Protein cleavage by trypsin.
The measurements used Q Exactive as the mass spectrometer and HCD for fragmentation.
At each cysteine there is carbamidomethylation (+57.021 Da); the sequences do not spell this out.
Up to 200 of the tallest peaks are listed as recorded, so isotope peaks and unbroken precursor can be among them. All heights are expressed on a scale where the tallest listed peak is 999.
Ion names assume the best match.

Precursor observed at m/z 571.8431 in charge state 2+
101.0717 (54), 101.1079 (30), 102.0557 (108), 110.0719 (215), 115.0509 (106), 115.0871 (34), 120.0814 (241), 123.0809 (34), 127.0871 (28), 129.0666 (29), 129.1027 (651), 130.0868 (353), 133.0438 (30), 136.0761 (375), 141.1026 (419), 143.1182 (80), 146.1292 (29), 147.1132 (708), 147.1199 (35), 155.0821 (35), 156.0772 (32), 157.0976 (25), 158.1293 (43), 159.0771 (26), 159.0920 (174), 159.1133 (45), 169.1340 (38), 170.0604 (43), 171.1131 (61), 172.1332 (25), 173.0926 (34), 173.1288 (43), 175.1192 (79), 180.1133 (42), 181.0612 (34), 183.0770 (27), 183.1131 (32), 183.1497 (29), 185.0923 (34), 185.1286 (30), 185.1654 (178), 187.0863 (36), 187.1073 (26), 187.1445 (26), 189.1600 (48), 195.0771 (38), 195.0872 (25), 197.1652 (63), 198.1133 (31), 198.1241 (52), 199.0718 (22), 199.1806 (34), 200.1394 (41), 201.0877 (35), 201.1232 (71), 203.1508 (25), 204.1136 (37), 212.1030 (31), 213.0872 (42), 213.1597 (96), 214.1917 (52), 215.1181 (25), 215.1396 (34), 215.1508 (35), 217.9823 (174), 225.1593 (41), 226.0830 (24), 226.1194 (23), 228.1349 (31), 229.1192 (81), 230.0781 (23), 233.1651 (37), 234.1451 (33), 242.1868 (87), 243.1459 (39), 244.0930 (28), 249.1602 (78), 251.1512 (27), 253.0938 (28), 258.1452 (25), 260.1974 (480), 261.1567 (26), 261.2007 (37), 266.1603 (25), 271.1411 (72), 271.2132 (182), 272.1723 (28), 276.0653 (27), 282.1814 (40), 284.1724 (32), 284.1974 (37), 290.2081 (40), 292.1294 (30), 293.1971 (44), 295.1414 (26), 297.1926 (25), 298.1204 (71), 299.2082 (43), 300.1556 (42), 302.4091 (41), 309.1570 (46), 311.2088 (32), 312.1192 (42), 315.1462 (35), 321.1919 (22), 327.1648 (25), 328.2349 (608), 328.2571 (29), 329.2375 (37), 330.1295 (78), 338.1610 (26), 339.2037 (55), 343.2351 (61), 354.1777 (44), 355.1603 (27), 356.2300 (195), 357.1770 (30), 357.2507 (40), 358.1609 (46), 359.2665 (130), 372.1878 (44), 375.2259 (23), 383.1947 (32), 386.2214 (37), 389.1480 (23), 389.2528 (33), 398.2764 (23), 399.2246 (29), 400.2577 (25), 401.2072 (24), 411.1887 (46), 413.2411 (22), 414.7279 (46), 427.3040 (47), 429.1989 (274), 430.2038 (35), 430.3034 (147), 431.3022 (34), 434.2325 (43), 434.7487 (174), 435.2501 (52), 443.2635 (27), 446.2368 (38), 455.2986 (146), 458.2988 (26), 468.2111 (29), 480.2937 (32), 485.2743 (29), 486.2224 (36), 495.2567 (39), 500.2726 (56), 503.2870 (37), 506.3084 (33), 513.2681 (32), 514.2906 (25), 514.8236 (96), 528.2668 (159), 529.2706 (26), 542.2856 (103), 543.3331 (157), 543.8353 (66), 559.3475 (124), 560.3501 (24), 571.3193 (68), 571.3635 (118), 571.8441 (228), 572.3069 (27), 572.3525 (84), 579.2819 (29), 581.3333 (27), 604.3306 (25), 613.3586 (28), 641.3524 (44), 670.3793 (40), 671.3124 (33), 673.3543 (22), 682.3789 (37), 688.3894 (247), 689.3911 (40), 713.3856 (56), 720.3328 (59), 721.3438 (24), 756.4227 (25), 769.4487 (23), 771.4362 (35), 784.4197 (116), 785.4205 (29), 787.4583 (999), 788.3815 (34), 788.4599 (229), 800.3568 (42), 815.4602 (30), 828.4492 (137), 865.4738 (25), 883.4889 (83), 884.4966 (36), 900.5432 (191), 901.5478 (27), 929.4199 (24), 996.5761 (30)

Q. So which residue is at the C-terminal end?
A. K, lysine.

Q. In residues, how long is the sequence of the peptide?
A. 9 residues.

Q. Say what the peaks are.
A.
m/z 147.1132: y1 +K
m/z 260.1974: y2 +L
m/z 359.2665: y3 +V
m/z 430.3034: y4 +A
m/z 559.3475: y5 +E
m/z 688.3894: y6 +E
m/z 787.4583: y7 +V
m/z 900.5432: y8 +I
m/z 356.2300: b2 +K[GG]I
m/z 455.2986: b3 +V
m/z 713.3856: b5 +EE
m/z 784.4197: b6 +A
m/z 883.4889: b7 +V
m/z 996.5761: b8 +L
m/z 129.1027: y1-H2O
m/z 130.0868: y1-NH3
m/z 242.1868: y2-H2O
m/z 670.3793: y6-H2O
m/z 769.4487: y7-H2O
m/z 339.2037: b2-NH3
m/z 865.4738: b7-H2O
m/z 215.1508: a1
m/z 328.2349: a2
m/z 427.3040: a3
m/z 756.4227: a6
m/z 571.8441: precursor 2+
m/z 143.1182: int(AV-CO)
m/z 171.1131: int(AV)
m/z 173.0926: int(EA-CO)
m/z 183.0770: int(EA-H2O)
m/z 185.1654: int(IV-CO)
m/z 201.0877: int(EA)
m/z 201.1232: int(VE-CO)
m/z 213.1597: int(IV)
m/z 229.1192: int(VE)
m/z 284.1974: int(AVL)
m/z 300.1556: int(EAV)
m/z 312.1192: int(EEA-H2O)
m/z 330.1295: int(EEA)
m/z 358.1609: int(VEE)
m/z 413.2411: int(EAVL)
m/z 429.1989: int(VEEA)
m/z 101.1079: K immonium
m/z 102.0557: E immonium
m/z 261.2007: y2 isotope
m/z 329.2375: a2 isotope
m/z 430.2038: int(VEEA) isotope
m/z 560.3501: y5 isotope
m/z 689.3911: y6 isotope
m/z 785.4205: b6 isotope
m/z 788.4599: y7 isotope
m/z 884.4966: b7 isotope
m/z 901.5478: y8 isotope

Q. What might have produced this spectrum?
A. K[GG]IVEEAVLK
Posterior probability: 0.99

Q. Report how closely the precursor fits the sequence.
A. Theoretical m/z = 571.8426, thus error = +0.9 ppm.

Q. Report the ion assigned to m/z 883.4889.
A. m/z 883.4889 is due to b7, that is, the first 7 residues (KIVEEAV), charge 1+.

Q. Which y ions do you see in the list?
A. y1, y2, y3, y4, y5, y6, y7 and y8.